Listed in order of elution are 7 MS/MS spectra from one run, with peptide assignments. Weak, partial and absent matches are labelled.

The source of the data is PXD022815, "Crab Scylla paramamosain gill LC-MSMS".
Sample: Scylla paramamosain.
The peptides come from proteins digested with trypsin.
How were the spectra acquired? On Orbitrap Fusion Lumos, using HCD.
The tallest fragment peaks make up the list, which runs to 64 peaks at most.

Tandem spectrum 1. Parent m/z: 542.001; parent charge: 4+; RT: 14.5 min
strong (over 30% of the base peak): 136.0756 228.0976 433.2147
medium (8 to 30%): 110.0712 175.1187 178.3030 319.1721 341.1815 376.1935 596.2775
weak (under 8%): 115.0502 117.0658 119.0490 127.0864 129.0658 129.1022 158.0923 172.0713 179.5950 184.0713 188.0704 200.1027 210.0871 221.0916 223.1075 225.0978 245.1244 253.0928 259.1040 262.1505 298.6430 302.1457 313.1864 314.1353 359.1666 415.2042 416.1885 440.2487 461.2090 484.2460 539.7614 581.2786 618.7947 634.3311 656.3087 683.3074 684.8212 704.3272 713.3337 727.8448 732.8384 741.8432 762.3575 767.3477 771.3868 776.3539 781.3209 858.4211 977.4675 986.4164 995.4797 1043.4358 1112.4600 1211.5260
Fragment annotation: 175.12 (y1), 262.15 (y2), 319.17 (y3), 376.19 (y4), 433.21 (y5), 596.28 (y6), 298.64 (y6²⁺), 683.31 (y7), 228.10 (b2), 341.18 (b3), 440.25 (b4), 634.33 (b6), 771.39 (b7), 858.42 (b8), 995.48 (b9), 656.31 (b13²⁺), 684.82 (b14²⁺), 713.33 (b15²⁺), 741.84 (b16²⁺), 158.09 (y1-NH3), 245.12 (y2-NH3), 302.15 (y3-NH3), 359.17 (y4-NH3), 179.60 (y4-H2O²⁺), 415.20 (y5-H2O), 416.19 (y5-NH3), 210.09 (b2-H2O), 977.47 (b9-H2O), 539.76 (b10-H2O²⁺), 618.79 (b12-H2O²⁺), 704.33 (b15-H2O²⁺), 732.84 (b16-H2O²⁺), 776.35 (b17-H2O²⁺), 200.10 (a2), 313.19 (a3), 115.05 (internal GG), 172.07 (internal GGG), 221.09 (internal YG), 225.10 (internal HS), 259.10 (internal GGGS), 110.07 (imm. H), 136.08 (imm. Y)
Rank 1: (+27.99)-AQLVGHHSHTTGGGGGSYGGGSR
P(correct): 90%
Mods: formylation on the N-terminus
Matched intensity: 85%
Residues whose order the peaks leave open: A1-Q2, G5-H6, T10-G13

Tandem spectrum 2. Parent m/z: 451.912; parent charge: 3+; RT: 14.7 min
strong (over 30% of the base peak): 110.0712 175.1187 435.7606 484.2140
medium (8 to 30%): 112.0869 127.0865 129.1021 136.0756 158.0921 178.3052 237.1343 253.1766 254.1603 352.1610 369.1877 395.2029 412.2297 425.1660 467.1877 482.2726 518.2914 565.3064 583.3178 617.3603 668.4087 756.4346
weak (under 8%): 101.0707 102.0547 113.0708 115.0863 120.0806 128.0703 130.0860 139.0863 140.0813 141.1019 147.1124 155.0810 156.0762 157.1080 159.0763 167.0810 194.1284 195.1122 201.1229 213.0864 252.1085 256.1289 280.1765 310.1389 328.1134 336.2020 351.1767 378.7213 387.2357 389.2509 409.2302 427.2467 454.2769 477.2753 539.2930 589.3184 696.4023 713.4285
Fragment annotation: 175.12 (y1), 389.25 (y3), 518.29 (y4), 617.36 (y5), 387.24 (y6²⁺), 435.76 (y7²⁺), 254.16 (b2), 369.19 (b3), 484.21 (b4), 157.11 (y1-H2O), 158.09 (y1-NH3), 756.43 (y6-NH3), 378.72 (y6-NH3²⁺), 427.25 (y7-NH3²⁺), 237.13 (b2-NH3), 351.18 (b3-H2O), 352.16 (b3-NH3), 467.19 (b4-NH3), 213.09 (internal PD), 328.11 (internal PDD), 425.17 (internal PDDP), 482.27 (internal PRVE), 583.32 (internal PRVET), 696.40 (internal PRVETI), 102.05 (imm. E), 112.09 (imm. R-NH3)
Rank 1: RPDDPRVETIR
P(correct): 99%
Mods: none
Matched intensity: 60%
Residues whose order the peaks leave open: R1-P2, T9-I10

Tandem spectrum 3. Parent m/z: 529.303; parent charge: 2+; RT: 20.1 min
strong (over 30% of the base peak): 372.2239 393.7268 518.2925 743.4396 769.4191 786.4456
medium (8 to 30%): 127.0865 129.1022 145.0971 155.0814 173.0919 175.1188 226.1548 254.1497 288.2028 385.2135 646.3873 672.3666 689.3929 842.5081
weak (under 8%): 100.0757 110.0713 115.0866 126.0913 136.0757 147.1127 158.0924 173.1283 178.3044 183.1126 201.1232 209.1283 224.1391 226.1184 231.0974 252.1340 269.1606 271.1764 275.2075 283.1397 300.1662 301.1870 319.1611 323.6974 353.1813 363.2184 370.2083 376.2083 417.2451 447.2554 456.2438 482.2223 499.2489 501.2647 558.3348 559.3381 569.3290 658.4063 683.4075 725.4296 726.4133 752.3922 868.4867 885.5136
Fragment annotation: 175.12 (y1), 288.20 (y2), 417.25 (y3), 518.29 (y4), 689.39 (y5), 786.45 (y6), 393.73 (y6²⁺), 885.51 (y7), 173.09 (b2), 158.09 (y1-NH3), 271.18 (y2-NH3), 501.26 (y4-NH3), 672.37 (y5-NH3), 769.42 (y6-NH3), 385.21 (y6-NH3²⁺), 868.49 (y7-NH3), 155.08 (b2-H2O), 254.15 (b3-H2O), 752.39 (b7-H2O), 145.10 (a2), 173.13 (internal TV-CO), 183.11 (internal TV-H2O), 201.12 (internal TV), 231.10 (internal TE), 269.16 (internal PK(+43.01)), 370.21 (internal PK(+43.01)T), 499.25 (internal PK(+43.01)TE)
Rank 1: ATVPK(+43.01)TEIR
P(correct): 85%
Next best: something else, 15%
Mods: carbamylation on K5
Matched intensity: 57%
Residues whose order the peaks leave open: A1-T2

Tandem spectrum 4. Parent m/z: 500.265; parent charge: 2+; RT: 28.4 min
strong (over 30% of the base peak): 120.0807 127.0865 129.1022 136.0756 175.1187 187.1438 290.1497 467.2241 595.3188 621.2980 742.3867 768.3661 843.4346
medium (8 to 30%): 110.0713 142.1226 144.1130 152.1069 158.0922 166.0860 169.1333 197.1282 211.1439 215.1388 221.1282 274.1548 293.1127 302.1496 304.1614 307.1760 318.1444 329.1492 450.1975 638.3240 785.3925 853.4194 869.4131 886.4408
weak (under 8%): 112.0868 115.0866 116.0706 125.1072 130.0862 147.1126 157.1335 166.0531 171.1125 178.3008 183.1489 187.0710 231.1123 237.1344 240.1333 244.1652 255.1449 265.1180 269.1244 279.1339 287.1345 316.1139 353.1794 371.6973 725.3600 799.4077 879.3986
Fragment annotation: 175.12 (y1), 304.16 (y2), 467.22 (y3), 638.32 (y4), 785.39 (y5), 886.44 (y6), 215.14 (b2), 158.09 (y1-NH3), 287.13 (y2-NH3), 450.20 (y3-NH3), 621.30 (y4-NH3), 768.37 (y5-NH3), 869.41 (y6-NH3), 197.13 (b2-H2O), 187.14 (a2), 265.12 (internal YE-CO), 293.11 (internal YE), 112.09 (imm. R-NH3), 120.08 (imm. F), 136.08 (imm. Y)
Rank 1: LTFK(+43.01)YER
P(correct): 85%
Next best: something else, 15%
Mods: carbamylation on K4
Matched intensity: 44%
Residues whose order the peaks leave open: none

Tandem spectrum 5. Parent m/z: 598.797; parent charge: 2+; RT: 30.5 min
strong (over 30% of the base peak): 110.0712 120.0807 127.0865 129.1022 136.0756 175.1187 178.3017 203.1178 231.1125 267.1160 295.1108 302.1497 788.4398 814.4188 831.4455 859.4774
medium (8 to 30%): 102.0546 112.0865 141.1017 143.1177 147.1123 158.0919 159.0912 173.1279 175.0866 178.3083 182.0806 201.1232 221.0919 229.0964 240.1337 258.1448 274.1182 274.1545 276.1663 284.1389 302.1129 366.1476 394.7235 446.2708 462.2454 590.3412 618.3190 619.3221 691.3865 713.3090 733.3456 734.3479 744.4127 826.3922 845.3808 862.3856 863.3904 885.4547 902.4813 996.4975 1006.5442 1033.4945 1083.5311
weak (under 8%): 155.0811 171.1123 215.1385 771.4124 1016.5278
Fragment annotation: no ion series assigned
Rank 1: unknown

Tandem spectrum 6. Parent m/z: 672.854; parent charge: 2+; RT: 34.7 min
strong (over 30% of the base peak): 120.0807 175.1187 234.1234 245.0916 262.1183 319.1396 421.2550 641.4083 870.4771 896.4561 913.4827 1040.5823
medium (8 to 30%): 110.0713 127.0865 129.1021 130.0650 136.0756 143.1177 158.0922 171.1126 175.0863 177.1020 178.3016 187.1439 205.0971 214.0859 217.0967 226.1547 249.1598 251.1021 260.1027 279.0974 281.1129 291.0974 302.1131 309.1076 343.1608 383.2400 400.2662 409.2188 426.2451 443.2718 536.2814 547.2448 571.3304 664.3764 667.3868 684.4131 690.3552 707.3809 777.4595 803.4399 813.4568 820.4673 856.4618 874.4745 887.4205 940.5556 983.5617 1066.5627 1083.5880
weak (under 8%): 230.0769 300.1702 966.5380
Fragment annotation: 175.12 (y1), 443.27 (y3), 571.33 (y4), 684.41 (y5), 856.46 (y7), 913.48 (y8), 1083.59 (y10), 262.12 (b2), 319.14 (b3), 158.09 (y1-NH3), 426.25 (y3-NH3), 667.39 (y5-NH3), 896.46 (y8-NH3), 1066.56 (y10-NH3), 245.09 (b2-NH3), 302.11 (b3-NH3), 234.12 (a2), 143.12 (internal GI-CO), 171.11 (internal GI), 177.10 (internal FG-CO), 205.10 (internal FG), 230.08 (internal GGD), 343.16 (internal IGGD), 120.08 (imm. F)
Rank 1: NFGIGGDIQPK(+43.01)R
P(correct): 90%
Mods: carbamylation on K11
Matched intensity: 47%
Residues whose order the peaks leave open: N1-F2, G6-D7, P10-K11

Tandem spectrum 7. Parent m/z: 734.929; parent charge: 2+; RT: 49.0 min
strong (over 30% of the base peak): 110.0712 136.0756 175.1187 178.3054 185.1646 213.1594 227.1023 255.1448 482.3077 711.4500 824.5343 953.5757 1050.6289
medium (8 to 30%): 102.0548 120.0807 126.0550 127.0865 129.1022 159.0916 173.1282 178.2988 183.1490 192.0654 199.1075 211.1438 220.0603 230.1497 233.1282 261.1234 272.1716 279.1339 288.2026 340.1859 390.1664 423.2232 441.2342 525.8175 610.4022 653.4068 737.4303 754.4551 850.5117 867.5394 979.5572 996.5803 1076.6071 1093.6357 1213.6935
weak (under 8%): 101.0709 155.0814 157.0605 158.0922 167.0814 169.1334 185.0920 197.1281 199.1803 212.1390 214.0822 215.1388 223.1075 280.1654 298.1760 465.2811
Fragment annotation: 175.12 (y1), 272.17 (y2), 482.31 (y4), 653.41 (y5), 754.46 (y6), 867.54 (y7), 996.58 (y8), 1093.64 (y9), 213.16 (b2), 158.09 (y1-NH3), 255.14 (y2-NH3), 465.28 (y4-NH3), 737.43 (y6-NH3), 850.51 (y7-NH3), 979.56 (y8-NH3), 1076.61 (y9-NH3), 185.16 (a2), 183.15 (internal PI-CO), 197.13 (internal LT-H2O), 199.11 (internal PE-CO), 211.14 (internal PI), 215.14 (internal LT), 227.10 (internal PE), 233.13 (internal YP-CO), 261.12 (internal YP), 340.19 (internal PEL), 390.17 (internal YPE), 441.23 (internal PELT), 102.05 (imm. E), 136.08 (imm. Y)
Rank 1: LVYPELTK(+43.01)PIPR
P(correct): 85%
Next best: something else, 15%
Mods: carbamylation on K8
Matched intensity: 55%
Residues whose order the peaks leave open: L1-V2, P9-I10